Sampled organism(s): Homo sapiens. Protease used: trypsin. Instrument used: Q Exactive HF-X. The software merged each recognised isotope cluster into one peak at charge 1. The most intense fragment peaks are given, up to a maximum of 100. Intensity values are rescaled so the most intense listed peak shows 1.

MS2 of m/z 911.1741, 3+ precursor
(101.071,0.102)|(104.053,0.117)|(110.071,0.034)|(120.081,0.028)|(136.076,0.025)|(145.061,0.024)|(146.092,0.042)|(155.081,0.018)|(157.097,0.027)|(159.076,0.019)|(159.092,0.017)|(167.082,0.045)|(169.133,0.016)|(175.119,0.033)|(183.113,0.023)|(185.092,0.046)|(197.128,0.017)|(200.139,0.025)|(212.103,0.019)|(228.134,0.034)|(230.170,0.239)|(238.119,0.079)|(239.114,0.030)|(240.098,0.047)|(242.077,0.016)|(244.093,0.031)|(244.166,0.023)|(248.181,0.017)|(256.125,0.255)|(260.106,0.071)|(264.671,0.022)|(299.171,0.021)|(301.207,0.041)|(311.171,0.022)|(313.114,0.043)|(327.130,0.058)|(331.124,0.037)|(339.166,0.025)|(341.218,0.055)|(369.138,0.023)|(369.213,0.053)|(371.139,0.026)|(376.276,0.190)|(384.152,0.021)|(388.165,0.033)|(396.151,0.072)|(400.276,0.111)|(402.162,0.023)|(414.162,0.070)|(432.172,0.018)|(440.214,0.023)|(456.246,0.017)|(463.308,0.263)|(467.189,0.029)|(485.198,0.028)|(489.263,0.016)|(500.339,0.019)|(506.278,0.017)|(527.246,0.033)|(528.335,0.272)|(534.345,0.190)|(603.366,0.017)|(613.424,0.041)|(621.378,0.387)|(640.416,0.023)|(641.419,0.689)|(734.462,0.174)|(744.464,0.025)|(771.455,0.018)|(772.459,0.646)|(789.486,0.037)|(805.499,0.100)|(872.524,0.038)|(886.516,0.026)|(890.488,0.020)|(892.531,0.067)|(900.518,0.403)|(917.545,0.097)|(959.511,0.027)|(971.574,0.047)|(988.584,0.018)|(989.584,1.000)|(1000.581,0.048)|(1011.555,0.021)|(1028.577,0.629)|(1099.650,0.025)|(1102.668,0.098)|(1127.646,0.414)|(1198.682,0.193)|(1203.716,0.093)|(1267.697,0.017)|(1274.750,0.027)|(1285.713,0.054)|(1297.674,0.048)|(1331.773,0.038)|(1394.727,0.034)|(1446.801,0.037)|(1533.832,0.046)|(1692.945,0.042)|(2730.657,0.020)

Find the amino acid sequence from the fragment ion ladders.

With a charge of 3+, the precursor at m/z 911.1741 amounts to 2730.500 Da as a neutral molecule.

y series, read from the C-terminus, starting from water plus a proton (19.018):
y1 376.276: +357.258 = K(+229.16)
y2 463.308: +87.032 = S
y3 534.345: +71.037 = A
y4 621.378: +87.033 = S
y5 734.462: +113.084 = L/I
y6 805.499: +71.037 = A
y7 892.531: +87.032 = S
y8 989.584: +97.053 = P
y9 1102.668: +113.084 = L/I
y10 1203.716: +101.048 = T
y11 1274.750: +71.034 = A
y12 1331.773: +57.023 = G
y13 1446.801: +115.028 = perhaps D
y14 1533.832: +87.031 = S
Spacing between the final y ion and MH+: 1197.68 = a stretch of undetermined residues

Starting from a proton (1.007), the b series reads from the N-terminus:
b1 301.207: +300.200 = A with the terminal +229.16
b2 400.276: +99.069 = V
b3 528.335: +128.059 = Q
b4 641.419: +113.084 = L/I
b5 772.459: +131.040 = M
b6 900.518: +128.059 = Q
b7 1028.577: +128.059 = Q
b8 1127.646: +99.069 = V
b9 1198.682: +71.036 = A
b10 1285.713: +87.031 = S

So far the sequence reads (tmt)-AVQLMQQVAS<gap 115.028>GATLPSALSASK(tmt), with masses in place of the unread parts. Read L as L or I.

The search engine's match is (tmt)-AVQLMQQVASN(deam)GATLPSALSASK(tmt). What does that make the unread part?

115.028 Da is N(deam), whose residues add up to 115.027.
Total: 2730.499 Da calculated, 2730.500 Da from the precursor.

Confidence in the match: 99%
Assignments:
- 989.584: y8+
- 641.419: b4+
- 772.459: b5+
- 1028.577: b7+
- 1127.646: b8+
- 900.518: b6+
- 621.378: y4+
- 528.335: b3+
- 463.308: y2+
- 230.170: cleaved tag
- 1198.682: b9+
- 534.345: y3+
- 376.276: y1+
- 734.462: y5+
- 104.053: imm M
- 400.276: b2+
- 101.071: imm Q
- 805.499: y6+
- 1102.668: y9+
- 1203.716: y10+
- 260.106: MQ internal
- 892.531: y7+
- 341.218: VQL internal
- 1285.713: b10+
- 369.213: LPSA internal
- 1000.581: a7+
- 971.574: y8-H2O+
- 185.092: PS internal
- 1533.832: y14+
- 167.082: PS-H2O internal
- 613.424: a4+
- 301.207: b1+
- 1331.773: y12+
- 872.524: a6+
- 331.124: ASN(deam)G internal
- 1446.801: y13+
- 228.134: VQ internal
- 388.165: MQQ internal
- 244.093: N(deam)GA internal
- 157.097: PS-CO internal
- 1274.750: y11+
- 1099.650: a8+
- 744.464: a5+
- 200.139: VQ-CO internal
- 299.171: QVA internal
- 1011.555: b7-NH3+
- 159.076: AS internal
- 500.339: a3+
- 456.246: PSALS internal
- 1267.697: b10-H2O+
- 603.366: y4-H2O+